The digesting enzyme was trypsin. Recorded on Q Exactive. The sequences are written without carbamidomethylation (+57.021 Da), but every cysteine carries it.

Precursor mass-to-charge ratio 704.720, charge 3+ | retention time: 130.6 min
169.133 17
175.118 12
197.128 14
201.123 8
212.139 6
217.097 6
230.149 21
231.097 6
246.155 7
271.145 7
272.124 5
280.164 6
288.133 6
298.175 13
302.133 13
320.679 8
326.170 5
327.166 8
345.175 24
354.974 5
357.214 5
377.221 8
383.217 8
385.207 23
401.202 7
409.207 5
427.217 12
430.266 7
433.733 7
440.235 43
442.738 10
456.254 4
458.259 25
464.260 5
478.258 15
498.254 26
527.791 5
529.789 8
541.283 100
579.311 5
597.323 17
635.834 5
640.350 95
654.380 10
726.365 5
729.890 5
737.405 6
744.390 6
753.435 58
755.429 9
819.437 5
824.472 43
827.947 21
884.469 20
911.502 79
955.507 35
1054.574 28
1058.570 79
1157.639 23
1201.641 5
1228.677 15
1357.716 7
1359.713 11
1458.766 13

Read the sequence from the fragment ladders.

The neutral mass calculated from the precursor m/z 704.720 and charge 3+ is 2111.138 Da.

Starting from water plus a proton (19.018), the y series reads from the C-terminus:
y1 175.118: +156.100 = R
y2 246.155: +71.037 = A
y3 383.217: +137.062 = H
y4 440.235: +57.018 = G
y5 541.283: +101.048 = T
y6 640.350: +99.067 = V
y7 753.435: +113.085 = L/I
y8 824.472: +71.037 = A
y9 911.502: +87.030 = S
y10 1058.570: +147.068 = F
y11 1157.639: +99.069 = V
y12 1228.677: +71.038 = A
y13 1357.716: +129.039 = E
y14 1458.766: +101.050 = T
From: last y ion; to: whole peptide (MH+); difference: 653.38 = an unassigned stretch

b series, read from the N-terminus, beginning at a proton (1.007):
b2 230.149: +229.142 = possibly K + T (order not shown)
b3 345.175: +115.026 = D
b4 458.259: +113.084 = L/I
b6 654.380: +196.121 = possibly P + V (order not shown)
b7 755.429: +101.049 = T
b8 884.469: +129.040 = E
b9 955.507: +71.038 = A
b10 1054.574: +99.067 = V
b11 1201.641: +147.067 = F
b13 1359.713: +158.072 = possibly A + S, or G + T (order not shown)

Result: [229.142]DL[196.121]TEAVFSALVTGHAR, incomplete where a mass is shown. Each L may be isoleucine.

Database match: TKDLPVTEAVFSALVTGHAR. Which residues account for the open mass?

229.142: TK, 229.143 by calculation
196.121: PV, 196.121 by calculation
Total: 2111.138 Da calculated, 2111.138 Da from the precursor.

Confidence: almost certain
Identified fragments: y1 +R 175.118, y2 +A 246.155, y3 +H 383.217, y4 +G 440.235, y5 +T 541.283, y5++ 271.145, y6 +V 640.350, y6++ 320.679, y7 +L 753.435, y7++ 377.221, y8 +A 824.472, y9 +S 911.502, y9++ 456.254, y10 +F 1058.570, y10++ 529.789, y11 +V 1157.639, y12 +A 1228.677, y13 +E 1357.716, y14 +T 1458.766, y14++ 729.890, y16++ +PV 827.947, b2 +TK 230.149, b3 +D 345.175, b4 +L 458.259, b6 +PV 654.380, b7 +T 755.429, b8 +E 884.469, b8++ 442.738, b9 +A 955.507, b9++ 478.258, b10 +V 1054.574, b10++ 527.791, b11 +F 1201.641, b13 +SA 1359.713, y16-NH3++ 819.437, b2-H2O 212.139, b3-H2O 327.166, b8-H2O++ 433.733, b12-H2O++ 635.834, a4 430.266, internal PV-CO 169.133, internal PV 197.128, internal VT 201.123, internal TE 231.097, internal PVT-H2O 280.164, internal PVT 298.175, internal TEA 302.133, internal DLP 326.170, internal KDL 357.214, internal VTEA 401.202, internal PVTE 427.217, internal PVTEA 498.254, internal PVTEAV 597.323